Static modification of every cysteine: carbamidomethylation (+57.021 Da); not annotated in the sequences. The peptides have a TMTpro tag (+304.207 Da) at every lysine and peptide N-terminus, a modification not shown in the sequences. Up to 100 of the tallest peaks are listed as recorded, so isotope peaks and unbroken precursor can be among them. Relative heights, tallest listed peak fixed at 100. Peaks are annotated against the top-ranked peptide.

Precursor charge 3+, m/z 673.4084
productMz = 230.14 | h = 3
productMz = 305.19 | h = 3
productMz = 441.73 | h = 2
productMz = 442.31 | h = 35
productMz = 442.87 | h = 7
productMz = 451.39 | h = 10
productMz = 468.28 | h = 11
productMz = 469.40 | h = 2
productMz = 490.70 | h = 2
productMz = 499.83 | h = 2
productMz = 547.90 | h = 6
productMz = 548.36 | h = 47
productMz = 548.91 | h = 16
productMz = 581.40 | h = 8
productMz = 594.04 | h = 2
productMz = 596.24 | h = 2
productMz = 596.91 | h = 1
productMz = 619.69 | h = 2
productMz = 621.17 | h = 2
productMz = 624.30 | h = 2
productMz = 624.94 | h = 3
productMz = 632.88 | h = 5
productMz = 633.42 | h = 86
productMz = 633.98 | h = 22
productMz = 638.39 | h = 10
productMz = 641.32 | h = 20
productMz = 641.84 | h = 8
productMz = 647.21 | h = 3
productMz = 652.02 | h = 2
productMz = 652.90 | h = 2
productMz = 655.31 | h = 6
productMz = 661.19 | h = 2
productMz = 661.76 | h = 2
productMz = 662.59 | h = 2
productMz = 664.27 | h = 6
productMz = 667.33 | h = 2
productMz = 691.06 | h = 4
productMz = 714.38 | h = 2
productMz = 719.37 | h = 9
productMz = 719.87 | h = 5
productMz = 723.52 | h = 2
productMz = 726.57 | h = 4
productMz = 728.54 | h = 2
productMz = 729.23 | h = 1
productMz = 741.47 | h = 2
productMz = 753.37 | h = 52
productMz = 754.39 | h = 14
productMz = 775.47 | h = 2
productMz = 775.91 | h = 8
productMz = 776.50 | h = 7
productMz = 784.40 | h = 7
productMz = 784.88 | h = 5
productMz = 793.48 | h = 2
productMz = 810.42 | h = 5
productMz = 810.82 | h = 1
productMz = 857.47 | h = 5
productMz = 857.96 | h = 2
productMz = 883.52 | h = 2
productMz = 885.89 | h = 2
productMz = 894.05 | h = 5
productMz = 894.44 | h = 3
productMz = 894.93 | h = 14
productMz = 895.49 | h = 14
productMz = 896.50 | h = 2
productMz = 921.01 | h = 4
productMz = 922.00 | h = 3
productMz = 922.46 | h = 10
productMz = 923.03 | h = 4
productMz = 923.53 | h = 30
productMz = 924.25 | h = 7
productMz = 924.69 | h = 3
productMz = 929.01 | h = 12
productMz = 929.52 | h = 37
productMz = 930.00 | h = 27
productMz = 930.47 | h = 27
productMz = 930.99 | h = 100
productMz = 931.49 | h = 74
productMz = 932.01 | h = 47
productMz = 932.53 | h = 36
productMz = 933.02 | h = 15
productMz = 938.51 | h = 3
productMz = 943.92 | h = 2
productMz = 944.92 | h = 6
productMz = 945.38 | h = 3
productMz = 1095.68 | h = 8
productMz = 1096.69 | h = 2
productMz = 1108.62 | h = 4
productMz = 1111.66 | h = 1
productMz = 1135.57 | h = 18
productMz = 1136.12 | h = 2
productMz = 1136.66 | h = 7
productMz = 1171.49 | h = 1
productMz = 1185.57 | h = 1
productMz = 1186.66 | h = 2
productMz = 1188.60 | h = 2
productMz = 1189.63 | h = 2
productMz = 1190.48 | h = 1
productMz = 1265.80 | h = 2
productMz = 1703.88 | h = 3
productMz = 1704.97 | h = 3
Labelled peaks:
451.39,y(1)+ +K
442.31,y(2)++ +K
499.83,y(3)++ +D
1095.68,y(4)+ +P
548.36,y(4)++
1265.80,y(6)+ +GL
633.42,y(6)++
691.06,y(7)++ +D
719.37,y(8)++ +G
468.28,b(1)+ +Y
581.40,b(2)+ +L
638.39,b(3)+ +G
753.37,b(4)+ +D
810.42,b(5)+ +G
923.53,b(6)+ +L
1135.57,b(8)+ +PD
784.40,b(9)++ +K
895.49,a(6)+
469.40,b(1)+ isotope
754.39,b(4)+ isotope
1096.69,y(4)+ isotope
Assignment: YLGDGLPDKK
Confidence in the match: very high, 99%
Mass error: +0.2 ppm
Organism: Streptomyces formicae
Neutral mass: 2017.203 Da
Order not fixed by the main ion series: none

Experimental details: Source species: Streptomyces formicae. Sample conditions: material: whole-cell biomass; medium: SFM agar; time: 5 days growth. Enzyme used for proteolysis: trypsin. The fragmentation method was CID, and the measurements were made on Orbitrap Eclipse. Low-resolution MS/MS; allow 0.5 m/z on fragment masses.